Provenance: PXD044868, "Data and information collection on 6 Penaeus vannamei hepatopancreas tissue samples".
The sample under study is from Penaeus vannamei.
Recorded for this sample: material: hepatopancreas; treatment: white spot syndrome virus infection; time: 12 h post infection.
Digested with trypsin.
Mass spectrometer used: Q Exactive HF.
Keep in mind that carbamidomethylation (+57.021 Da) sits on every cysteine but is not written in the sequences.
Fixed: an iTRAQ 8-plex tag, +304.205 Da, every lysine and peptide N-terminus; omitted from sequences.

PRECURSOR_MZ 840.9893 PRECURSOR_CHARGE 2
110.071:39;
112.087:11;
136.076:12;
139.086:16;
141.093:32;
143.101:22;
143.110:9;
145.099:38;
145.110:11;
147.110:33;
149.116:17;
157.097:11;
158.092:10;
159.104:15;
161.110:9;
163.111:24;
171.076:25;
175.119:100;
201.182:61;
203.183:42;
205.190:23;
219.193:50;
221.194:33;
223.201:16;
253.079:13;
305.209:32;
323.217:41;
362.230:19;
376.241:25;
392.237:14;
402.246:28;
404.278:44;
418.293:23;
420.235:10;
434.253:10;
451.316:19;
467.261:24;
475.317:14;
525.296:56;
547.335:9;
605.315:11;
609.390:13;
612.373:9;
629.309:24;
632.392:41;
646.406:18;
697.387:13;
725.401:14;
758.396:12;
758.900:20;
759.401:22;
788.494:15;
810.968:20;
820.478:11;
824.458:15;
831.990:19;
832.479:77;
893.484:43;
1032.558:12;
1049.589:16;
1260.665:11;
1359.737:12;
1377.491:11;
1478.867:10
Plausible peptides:
1) VLDRPAPPENLR [0.99]
Modified residues: only the fixed ones; Monoisotopic mass: 1679.9626 Da; Taxon: Penaeus vannamei; Residues the ladder does not order: L2-D3, P5-A6, P7-E9
Peak labels:
- imm R-NH3, 112.087
- y1-NH3+, 158.092
- y1+, 175.119
- y3+, 402.246
- b1+, 404.278
- y9++, 525.296
- b3+, 632.392
- b10++, 697.387
- y6+, 725.401
- b4+, 788.494
- parent-H2O++, 831.990
- parent-NH3++, 832.479
- y8+, 893.484
- y9-NH3+, 1032.558
- y9+, 1049.589
- y11-NH3+, 1260.665